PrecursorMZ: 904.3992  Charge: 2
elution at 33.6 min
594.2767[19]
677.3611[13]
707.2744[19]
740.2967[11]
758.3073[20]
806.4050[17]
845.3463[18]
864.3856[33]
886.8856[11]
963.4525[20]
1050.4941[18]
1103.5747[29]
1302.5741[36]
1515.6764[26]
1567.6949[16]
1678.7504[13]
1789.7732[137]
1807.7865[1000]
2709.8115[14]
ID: EYNVDHSVGLEC(cam)TER
How sure: 90%
PTMs: carbamidomethylation on C12
Mass error: -0.2 ppm
Explained intensity: 83%
Cleavages seen: 7 of 14
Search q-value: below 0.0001
From protein: Complement component 6, duplicate 2 (c6, A0A674AXB7)
Measured neutral mass: 1806.784 Da
Labelled peaks:
1807.7865 → parent
1302.5741 → y11
864.3856 → y7
1515.6764 → y13
963.4525 → y8
758.3073 → b6
594.2767 → y10++
845.3463 → b7
1050.4941 → y9
1678.7504 → y14
740.2967 → b6-H2O

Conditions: Cleaved with trypsin. Analysis was carried out on timsTOF Pro.